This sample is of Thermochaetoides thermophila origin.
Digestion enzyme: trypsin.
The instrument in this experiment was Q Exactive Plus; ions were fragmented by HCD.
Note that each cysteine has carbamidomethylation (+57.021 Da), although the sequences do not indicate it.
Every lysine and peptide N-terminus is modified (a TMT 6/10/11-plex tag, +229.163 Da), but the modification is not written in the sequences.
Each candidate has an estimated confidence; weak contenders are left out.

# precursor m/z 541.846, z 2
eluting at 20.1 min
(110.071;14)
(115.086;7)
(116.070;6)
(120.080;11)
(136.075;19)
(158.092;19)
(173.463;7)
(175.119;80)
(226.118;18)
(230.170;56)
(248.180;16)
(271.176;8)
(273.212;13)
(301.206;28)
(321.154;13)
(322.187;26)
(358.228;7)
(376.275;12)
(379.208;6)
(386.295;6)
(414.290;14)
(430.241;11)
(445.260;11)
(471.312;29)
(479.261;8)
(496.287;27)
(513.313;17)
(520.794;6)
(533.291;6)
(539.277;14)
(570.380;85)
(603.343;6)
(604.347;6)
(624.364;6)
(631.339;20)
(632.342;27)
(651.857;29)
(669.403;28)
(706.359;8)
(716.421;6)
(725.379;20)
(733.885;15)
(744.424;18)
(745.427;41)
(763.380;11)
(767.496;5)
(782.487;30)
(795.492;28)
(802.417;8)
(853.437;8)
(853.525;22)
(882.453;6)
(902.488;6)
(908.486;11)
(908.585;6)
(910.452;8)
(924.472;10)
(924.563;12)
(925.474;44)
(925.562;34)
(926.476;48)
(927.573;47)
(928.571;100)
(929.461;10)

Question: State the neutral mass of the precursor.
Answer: 1081.677 Da, which is the difference m/z − 1.00728 multiplied by 2.

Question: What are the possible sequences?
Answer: AIGVPQLR
Chance of being right: 99%
Other possibilities: none

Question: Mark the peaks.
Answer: 570.380: b4, 175.119: y1, 230.170: whole tag, 782.487: y7, 471.312: b3, 669.403: y6, 795.492: b6, 301.206: b1, 496.287: y4-NH3, 158.092: y1-NH3, 513.313: y4, 414.290: b2, 273.212: a1, 271.176: y2-NH3, 386.295: a2, 767.496: a6

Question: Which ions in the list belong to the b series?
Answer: b1, b2, b3, b4 and b6.